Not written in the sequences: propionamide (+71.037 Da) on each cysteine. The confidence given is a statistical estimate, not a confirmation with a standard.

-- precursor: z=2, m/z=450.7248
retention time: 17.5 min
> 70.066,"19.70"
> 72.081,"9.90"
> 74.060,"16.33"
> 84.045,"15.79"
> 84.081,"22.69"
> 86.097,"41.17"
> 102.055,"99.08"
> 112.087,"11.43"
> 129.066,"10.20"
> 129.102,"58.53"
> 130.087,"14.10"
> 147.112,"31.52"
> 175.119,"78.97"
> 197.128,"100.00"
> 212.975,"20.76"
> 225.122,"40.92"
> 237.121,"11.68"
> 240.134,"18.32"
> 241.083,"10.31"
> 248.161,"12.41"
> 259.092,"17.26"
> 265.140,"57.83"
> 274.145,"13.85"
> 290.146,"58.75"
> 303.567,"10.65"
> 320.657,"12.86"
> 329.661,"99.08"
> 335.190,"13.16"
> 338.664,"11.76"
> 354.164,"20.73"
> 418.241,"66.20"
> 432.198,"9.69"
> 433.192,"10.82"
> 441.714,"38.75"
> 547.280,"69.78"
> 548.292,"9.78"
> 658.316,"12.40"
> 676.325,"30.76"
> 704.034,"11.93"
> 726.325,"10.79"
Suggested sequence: (-17.03)-QLEEKDR (confidence 0.99)
Mods: cyclisation to pyroglutamate on the N-terminus
Elemental formula: C37H61N11O15
Precursor mass error: +0.2 ppm
Intensity explained: 75%
Cleavages seen: 5 of 6
Source protein: MICOS complex subunit MIC19 (CHCHD3, Q5E9D3)
Protein positions: 126-132
Taxon: Bos taurus
Observed mass: 899.435 Da
Identified fragments:
> 70.066,"19.70" none
> 72.081,"9.90" none
> 74.060,"16.33" none
> 84.045,"15.79" a1
> 84.081,"22.69" immonium K-NH3
> 86.097,"41.17" immonium L/I
> 102.055,"99.08" immonium E
> 112.087,"11.43" immonium R-NH3
> 129.066,"10.20" none
> 129.102,"58.53" none
> 130.087,"14.10" none
> 147.112,"31.52" none
> 175.119,"78.97" y1
> 197.128,"100.00" a2
> 212.975,"20.76" none
> 225.122,"40.92" b2
> 237.121,"11.68" none
> 240.134,"18.32" none
> 241.083,"10.31" EE-H2O internal
> 248.161,"12.41" none
> 259.092,"17.26" EE internal
> 265.140,"57.83" y4-H2O 2+
> 274.145,"13.85" y4 2+
> 290.146,"58.75" y2
> 303.567,"10.65" none
> 320.657,"12.86" none
> 329.661,"99.08" y5-H2O 2+
> 335.190,"13.16" none
> 338.664,"11.76" y5 2+
> 354.164,"20.73" b3
> 418.241,"66.20" y3
> 432.198,"9.69" none
> 433.192,"10.82" none
> 441.714,"38.75" p-H2O 2+
> 547.280,"69.78" y4
> 548.292,"9.78" none
> 658.316,"12.40" y5-H2O
> 676.325,"30.76" y5
> 704.034,"11.93" none
> 726.325,"10.79" b6

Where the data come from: The material is from Bos taurus. Recorded for this sample: strain: German Holstein; material: kidney cortex and medulla; medium: total mixed ration, 15% crude protein. Digest: trypsin. Instrument used: Q Exactive HF.